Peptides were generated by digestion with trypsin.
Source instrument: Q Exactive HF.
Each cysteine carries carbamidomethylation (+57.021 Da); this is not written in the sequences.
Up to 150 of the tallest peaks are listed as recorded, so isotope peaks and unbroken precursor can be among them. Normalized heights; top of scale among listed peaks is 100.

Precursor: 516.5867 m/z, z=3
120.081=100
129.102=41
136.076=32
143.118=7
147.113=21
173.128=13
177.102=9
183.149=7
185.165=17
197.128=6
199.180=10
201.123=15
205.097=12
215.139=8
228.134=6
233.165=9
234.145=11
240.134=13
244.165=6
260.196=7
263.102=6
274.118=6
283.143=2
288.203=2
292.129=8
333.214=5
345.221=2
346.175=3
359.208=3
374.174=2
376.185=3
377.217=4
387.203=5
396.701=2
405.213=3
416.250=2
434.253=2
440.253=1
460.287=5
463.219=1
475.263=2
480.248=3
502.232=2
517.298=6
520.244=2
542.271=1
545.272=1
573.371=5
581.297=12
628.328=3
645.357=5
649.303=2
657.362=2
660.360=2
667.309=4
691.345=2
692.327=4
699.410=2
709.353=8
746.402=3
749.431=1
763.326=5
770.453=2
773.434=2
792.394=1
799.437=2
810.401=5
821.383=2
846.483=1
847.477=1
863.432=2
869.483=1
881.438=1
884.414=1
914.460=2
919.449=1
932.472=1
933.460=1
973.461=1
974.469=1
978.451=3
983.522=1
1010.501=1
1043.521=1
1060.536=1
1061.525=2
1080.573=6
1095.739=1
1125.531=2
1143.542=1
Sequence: FGSLFDATQTM[Oxidation]VSK (prob. 99%)
Molecular formula: C68H106N16O23S
Explained intensity: 63%
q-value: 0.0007
Measured neutral mass: 1546.738 Da
Peak annotations:
ion	m/z
y1	147.11
y2	234.15
y3	333.21
y4	480.25
y5	581.30
y6	709.35
y7	810.40
y8	881.44
y10	1143.54
b2	205.10
b3	292.13
b4	405.21
b6	667.31
y1-H2O	129.10
y4-CH4SO	416.25
y4-NH3	463.22
y5-CH4SO	517.30
y6-CH4SO	645.36
y6-H2O	691.35
y6-NH3	692.33
y6-H2O 2+	346.18
y7-CH4SO	746.40
y7-H2O	792.39
y7-H2O 2+	396.70
y8-H2O	863.43
y9-CH4SO	932.47
y9-H2O	978.45
y10-H2O	1125.53
b3-H2O	274.12
b4-H2O	387.20
b6-H2O	649.30
b8-H2O	821.38
a2	177.10
a4	377.22
int(SL-CO)	173.13
int(SL)	201.12
int(FD)	263.10
int(LFD)	376.19
imm. F	120.08